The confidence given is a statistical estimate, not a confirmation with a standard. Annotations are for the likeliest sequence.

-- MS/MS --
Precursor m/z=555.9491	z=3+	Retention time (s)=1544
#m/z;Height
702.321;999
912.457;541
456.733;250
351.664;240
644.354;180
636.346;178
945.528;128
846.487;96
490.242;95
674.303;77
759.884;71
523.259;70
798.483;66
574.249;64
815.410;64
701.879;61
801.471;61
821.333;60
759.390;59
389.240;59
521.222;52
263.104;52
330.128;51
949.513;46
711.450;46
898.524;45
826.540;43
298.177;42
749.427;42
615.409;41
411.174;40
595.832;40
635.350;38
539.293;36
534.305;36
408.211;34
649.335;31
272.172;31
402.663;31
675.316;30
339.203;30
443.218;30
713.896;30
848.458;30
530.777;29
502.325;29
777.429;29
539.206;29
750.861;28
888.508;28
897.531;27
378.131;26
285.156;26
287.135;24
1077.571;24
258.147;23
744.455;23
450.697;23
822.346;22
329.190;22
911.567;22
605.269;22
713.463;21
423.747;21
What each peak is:
y3 +LEK: 389.240
y4 +I: 502.325
y5 +L: 615.409
y6 +E: 744.455
y7 +G: 801.471
y8 +S: 888.508
y9 +G: 945.528
b6: 574.249
y2-H2O: 258.147
Rank 1: SEATNAFGSGELILEK 0.90
Modified residues: none
Elemental formula: C72H116N18O27
Precursor error: -0.2 ppm
Explained intensity: 9%
Cleavages seen: 8 of 15
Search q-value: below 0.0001
Stretches of unproven order: S1-A6, L14-K16
Likely interfering peptide: FDDPLQTAKDYVPR (3+), giving b2 263.104, y2 272.172, b3 378.131, y4 534.305, y5 649.335, y6 777.429, y8 949.513, y9 1077.571

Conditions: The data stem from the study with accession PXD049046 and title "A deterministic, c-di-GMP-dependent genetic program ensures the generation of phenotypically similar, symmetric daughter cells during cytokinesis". Organism of origin: Myxococcus xanthus. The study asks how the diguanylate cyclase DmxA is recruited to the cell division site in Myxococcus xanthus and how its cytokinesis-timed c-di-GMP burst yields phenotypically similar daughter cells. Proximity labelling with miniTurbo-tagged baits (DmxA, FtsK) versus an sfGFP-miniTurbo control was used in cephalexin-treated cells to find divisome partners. Conditions of this sample: material: cells; treatment: biotin 100 µM and cephalexin 35 µg/ml; time: 4 h; medium: 1% CTT liquid medium; extract: streptavidin enrichment of biotinylated proteins, on-bead tryptic digest. Digestion protease: trypsin. Instrument used: Orbitrap Exploris 480. Fragmentation used: HCD.